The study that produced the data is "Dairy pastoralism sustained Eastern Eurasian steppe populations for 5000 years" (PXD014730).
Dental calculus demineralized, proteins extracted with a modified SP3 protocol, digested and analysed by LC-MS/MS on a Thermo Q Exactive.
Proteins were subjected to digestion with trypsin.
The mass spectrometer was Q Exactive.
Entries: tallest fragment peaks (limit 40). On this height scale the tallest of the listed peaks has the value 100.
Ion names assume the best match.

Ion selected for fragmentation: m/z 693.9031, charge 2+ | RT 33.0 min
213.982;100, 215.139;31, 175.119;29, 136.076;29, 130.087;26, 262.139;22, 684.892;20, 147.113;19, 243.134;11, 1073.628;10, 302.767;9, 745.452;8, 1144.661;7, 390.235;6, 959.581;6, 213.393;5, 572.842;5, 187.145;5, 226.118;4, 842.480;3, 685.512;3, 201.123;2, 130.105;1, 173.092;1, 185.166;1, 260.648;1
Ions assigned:
ion	m/z
y1 +K	147.113
y2 +D	262.139
y3 +K	390.235
y6 +KNI	745.452
y8 +TI	959.581
y9 +N	1073.628
y10 +A	1144.661
y10^2	572.842
b2 +EL	243.134
y1-17	130.087
a2	215.139
prec-18^2	684.892
Best hit: ELANTIKNIKDK
Match confidence: very strong, 99%
Theoretical neutral mass: 1385.7878 Da
Backbone bonds with an ion: 7 of 11
Precursor neutral mass: 1385.792 Da